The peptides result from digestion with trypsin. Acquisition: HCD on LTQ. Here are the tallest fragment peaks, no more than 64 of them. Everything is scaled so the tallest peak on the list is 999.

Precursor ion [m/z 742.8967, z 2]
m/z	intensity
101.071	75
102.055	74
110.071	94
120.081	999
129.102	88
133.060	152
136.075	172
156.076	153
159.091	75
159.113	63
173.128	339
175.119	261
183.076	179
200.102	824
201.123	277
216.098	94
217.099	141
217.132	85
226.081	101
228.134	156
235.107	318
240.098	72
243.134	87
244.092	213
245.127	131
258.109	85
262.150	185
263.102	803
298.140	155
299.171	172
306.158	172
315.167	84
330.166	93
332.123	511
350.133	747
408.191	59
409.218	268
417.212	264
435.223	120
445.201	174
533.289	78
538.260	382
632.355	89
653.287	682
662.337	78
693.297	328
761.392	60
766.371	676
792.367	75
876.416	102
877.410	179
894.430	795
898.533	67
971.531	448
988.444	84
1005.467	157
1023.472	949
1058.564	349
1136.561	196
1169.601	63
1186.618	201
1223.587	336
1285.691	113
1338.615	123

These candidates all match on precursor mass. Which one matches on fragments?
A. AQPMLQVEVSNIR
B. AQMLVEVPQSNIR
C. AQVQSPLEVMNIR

Candidate C. Matches (b and y ions) = 3 for A, 3 for B and 10 for C.

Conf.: firm
Ions assigned: imm Q 101.071 | imm E 102.055 | y1 175.119 | b2-NH3 183.076 | b2 200.102 | b3 299.171 | b4-H2O 409.218 | y4 533.289 | y5 632.355 | y6 761.392 | y8 971.531 | y9 1058.564 | y10-NH3 1169.601 | y10 1186.618 | y11 1285.691